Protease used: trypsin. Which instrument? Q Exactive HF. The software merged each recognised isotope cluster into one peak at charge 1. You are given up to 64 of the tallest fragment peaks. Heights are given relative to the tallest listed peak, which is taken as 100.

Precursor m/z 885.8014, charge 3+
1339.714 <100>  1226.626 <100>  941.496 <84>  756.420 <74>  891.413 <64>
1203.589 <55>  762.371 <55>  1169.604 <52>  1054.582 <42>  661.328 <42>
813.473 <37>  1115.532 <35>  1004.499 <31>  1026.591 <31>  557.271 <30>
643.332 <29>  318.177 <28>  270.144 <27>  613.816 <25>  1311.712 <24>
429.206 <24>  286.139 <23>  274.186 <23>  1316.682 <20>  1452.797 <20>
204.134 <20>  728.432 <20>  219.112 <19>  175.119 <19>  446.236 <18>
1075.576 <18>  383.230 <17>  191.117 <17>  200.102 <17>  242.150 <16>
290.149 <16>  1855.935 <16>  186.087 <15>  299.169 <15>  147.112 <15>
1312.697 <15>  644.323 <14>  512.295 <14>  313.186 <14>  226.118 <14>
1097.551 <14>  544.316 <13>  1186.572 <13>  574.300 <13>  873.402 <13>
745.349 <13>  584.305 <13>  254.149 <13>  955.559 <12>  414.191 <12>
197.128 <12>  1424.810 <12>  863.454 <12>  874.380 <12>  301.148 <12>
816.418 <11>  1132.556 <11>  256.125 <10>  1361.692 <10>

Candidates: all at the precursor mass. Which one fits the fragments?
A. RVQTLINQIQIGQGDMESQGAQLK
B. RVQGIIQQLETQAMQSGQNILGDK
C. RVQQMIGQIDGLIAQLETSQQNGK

C fits best. Per candidate, the matched b and y ions number 1 for A, 1 for B and 22 for C.

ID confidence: 99%
Assigned peaks: 147.112: y1; 204.134: y2; 318.177: y3; 446.236: y4; 574.300: y5; 661.328: y6; 762.371: y7; 891.413: y8; 1004.499: y9; 1132.556: y10; 1203.589: y11; 1316.682: y12; 512.295: b4; 643.332: b5; 756.420: b6; 941.496: b8; 1054.582: b9; 1169.604: b10; 1226.626: b11; 613.816: b11²⁺; 1339.714: b12; 1452.797: b13; 301.148: y3-NH3; 429.206: y4-NH3; 557.271: y5-NH3; 745.349: y7-NH3; 873.402: y8-H2O; 874.380: y8-NH3; 1115.532: y10-NH3; 1186.572: y11-NH3; 1026.591: a9; 1311.712: a12; 1424.810: a13; 186.087: GQ internal; 200.102: AQ internal; 242.150: QI internal; 286.139: IDG internal; 299.169: IGQ internal; 313.186: IAQ internal